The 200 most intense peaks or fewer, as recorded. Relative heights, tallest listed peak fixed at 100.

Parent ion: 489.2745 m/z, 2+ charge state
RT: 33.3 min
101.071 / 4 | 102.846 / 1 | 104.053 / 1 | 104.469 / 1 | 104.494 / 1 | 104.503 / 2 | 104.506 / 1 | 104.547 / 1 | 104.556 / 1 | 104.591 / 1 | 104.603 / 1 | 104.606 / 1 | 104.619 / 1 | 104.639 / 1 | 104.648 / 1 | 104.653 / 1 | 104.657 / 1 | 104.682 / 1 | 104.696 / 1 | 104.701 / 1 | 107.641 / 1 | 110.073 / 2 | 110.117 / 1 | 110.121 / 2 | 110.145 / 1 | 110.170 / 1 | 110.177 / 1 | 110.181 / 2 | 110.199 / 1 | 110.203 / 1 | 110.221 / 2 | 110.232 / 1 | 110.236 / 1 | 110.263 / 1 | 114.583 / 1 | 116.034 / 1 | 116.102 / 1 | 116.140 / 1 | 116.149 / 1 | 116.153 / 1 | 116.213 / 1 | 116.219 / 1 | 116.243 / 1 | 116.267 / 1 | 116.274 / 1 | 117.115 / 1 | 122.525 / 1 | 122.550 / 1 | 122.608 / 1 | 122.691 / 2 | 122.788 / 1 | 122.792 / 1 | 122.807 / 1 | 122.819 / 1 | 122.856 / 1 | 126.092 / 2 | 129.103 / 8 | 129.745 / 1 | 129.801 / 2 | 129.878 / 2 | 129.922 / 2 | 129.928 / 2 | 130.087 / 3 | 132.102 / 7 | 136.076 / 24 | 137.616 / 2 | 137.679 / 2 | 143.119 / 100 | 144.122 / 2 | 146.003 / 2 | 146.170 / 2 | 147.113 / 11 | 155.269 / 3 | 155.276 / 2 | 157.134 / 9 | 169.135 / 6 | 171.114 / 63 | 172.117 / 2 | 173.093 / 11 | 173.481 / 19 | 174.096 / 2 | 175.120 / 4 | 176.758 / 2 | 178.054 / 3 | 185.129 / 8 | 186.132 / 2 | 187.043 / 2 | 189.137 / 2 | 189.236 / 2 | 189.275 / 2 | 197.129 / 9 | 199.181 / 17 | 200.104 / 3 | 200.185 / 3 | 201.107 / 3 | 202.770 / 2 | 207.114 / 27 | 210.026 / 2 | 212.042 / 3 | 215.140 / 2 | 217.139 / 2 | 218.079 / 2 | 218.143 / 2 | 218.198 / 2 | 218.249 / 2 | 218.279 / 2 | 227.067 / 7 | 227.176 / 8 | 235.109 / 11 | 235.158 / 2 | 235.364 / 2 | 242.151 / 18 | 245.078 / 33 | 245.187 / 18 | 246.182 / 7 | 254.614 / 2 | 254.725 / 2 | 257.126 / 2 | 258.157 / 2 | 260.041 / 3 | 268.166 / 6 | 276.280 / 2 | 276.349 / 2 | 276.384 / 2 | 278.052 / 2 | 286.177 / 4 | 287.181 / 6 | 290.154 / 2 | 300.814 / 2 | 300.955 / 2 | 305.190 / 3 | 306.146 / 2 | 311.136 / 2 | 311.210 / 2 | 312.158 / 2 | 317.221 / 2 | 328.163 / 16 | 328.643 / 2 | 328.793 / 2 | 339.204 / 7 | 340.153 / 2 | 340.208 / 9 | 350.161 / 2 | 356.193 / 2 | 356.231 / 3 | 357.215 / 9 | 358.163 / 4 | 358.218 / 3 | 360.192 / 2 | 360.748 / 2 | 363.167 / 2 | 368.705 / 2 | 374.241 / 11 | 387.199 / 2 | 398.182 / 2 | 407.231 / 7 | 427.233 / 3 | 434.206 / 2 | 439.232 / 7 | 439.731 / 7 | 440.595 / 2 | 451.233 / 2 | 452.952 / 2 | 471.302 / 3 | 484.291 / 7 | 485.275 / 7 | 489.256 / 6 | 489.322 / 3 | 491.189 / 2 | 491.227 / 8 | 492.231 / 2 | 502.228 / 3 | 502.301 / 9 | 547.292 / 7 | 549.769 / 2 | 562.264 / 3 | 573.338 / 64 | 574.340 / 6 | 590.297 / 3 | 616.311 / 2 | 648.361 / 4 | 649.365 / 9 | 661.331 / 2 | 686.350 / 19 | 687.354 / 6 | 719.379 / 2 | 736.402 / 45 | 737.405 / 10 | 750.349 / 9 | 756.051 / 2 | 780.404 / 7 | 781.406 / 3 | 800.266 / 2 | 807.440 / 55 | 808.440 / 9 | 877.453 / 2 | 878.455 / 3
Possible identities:
- GLAYAQQVK - almost certain, 99%
Modified residues: none
Precursor mass error: +0.3 ppm
Cleavages seen: 7 of 8
Protein: Glu/Leu/Phe/Val dehydrogenase family protein (DVU_0964, Q72DG5)
Species: Nitratidesulfovibrio vulgaris
Precursor neutral mass: 976.534 Da
Ions assigned: 147.113 y1+; 246.182 y2+; 374.241 y3+; 502.301 y4+; 573.338 y5+; 736.402 y6+; 368.705 y6++; 807.440 y7+; 171.114 b2+; 242.151 b3+; 129.103 y1-H2O+; 130.087 y1-NH3+; 356.231 y3-H2O+; 357.215 y3-NH3+; 484.291 y4-H2O+; 485.275 y4-NH3+; 719.379 y6-NH3+; 360.192 y6-NH3++; 143.119 a2+; 157.134 int LA-CO; 185.129 int LA; 200.104 int AQ; 207.114 int AY-CO; 235.109 int AY; 257.126 int QQ; 306.146 int AYA; 328.163 int AQQ; 356.193 int QQV; 363.167 int YAQ; 427.233 int AQQV; 434.206 int AYAQ; 491.227 int YAQQ; 101.071 imm(Q); 136.076 imm(Y); 144.122 a2+ isotope; 172.117 b2+ isotope; 186.132 int LA isotope; 358.218 y3-NH3+ isotope; 492.231 int YAQQ isotope; 574.340 y5+ isotope; 737.405 y6+ isotope; 808.440 y7+ isotope

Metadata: The sample is from Nitratidesulfovibrio vulgaris str. Hildenborough. Sample conditions: strain: Hildenborough DSM 644; material: whole cell pellet; treatment: no sulfamethoxazole; dose: 0 µM; medium: hydrogen, acetate, sulfate; time: day 31, late stationary phase; extract: tryptic digest of crude extract. Digestion of the proteins employed trypsin. Spectra were recorded on Orbitrap Fusion using HCD fragmentation.